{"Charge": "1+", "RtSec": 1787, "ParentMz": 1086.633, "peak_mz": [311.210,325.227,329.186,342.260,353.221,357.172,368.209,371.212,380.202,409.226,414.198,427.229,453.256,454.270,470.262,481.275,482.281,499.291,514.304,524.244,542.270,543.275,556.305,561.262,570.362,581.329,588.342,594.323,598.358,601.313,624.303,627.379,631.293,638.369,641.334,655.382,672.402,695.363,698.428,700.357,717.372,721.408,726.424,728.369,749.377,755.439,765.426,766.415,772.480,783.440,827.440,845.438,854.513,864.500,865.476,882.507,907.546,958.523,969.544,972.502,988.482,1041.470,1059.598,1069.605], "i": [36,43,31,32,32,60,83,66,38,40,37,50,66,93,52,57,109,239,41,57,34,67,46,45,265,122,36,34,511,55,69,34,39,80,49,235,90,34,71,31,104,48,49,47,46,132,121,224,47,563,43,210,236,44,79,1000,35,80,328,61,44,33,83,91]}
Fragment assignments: 588.342 [y6]; 717.372 [y7 +E]; 845.438 [y8 +Q]; 958.523 [y9 +L]; 499.291 [b4]; 598.358 [b5 +V]; 655.382 [b6 +G]; 783.440 [b7 +Q]; 882.507 [b8 +V]; 969.544 [b9 +S]; 700.357 [y7-17]; 827.440 [y8-18]; 581.329 [b5-17]; 765.426 [b7-18]; 766.415 [b7-17]; 864.500 [b8-18]; 865.476 [b8-17]; 570.362 [a5]; 627.379 [a6]; 755.439 [a7]; 854.513 [a8]; 1069.605 [p-17]; 414.198 [int. QEVG]; 470.262 [int. LQEV]
Shortlist:
1. KLQEVGQVSV (confidence 99%)
Formula: C47H83N13O16; Intensity explained: 69%; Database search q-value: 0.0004; Protein: Integrin alpha-V (ITGAV, P06756); Protein positions: 338-347; Observed mass: 1085.626 Da; Order not fixed by the main ion series: none

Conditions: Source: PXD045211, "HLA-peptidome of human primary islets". The material is from Homo sapiens. Recorded for this sample: material: pancreatic islets; clinical group: non-diabetic donor; treatment: none (untreated); extract: HLA class I-bound peptides (W6/32 immunoprecipitation). Digestion enzyme: none used. Acquired on timsTOF SCP.